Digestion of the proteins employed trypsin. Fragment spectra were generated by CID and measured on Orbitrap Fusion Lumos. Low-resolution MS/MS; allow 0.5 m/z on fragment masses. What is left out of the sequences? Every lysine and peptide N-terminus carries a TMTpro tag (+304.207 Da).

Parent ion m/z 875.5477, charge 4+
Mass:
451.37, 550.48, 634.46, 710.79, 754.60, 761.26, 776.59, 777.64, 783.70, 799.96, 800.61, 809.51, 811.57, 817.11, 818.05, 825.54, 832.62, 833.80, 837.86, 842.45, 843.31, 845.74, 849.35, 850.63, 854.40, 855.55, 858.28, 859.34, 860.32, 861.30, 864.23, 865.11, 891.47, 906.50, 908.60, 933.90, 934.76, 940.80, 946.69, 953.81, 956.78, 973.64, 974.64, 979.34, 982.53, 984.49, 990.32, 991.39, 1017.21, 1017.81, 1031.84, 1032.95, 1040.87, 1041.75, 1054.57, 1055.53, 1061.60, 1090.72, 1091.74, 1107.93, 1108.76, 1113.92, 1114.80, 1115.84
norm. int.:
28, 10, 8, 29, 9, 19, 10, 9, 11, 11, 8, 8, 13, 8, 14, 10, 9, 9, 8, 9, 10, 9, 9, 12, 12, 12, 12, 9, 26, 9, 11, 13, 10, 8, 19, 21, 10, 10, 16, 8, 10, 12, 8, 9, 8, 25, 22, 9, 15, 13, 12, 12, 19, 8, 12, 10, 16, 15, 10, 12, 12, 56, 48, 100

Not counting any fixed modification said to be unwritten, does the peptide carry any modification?
Nope.

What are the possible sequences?
VETPLEEAIKFLTPLKNLVK (99%)

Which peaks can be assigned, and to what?
y1 = 451.37 | y2 = 550.48 | b3 = 634.46 | b10(2+) = 860.32 | b11(2+) = 933.90 | b6 = 973.64 | b6 isotope = 974.64 | b12(2+) = 990.32 | b13(2+) = 1040.87

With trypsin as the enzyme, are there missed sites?
n = 2; after K10 and K16.

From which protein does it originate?
N-alpha-acetyltransferase 15, NatA auxiliary subunit (NAA15, Q9BXJ9), residues 650 to 669.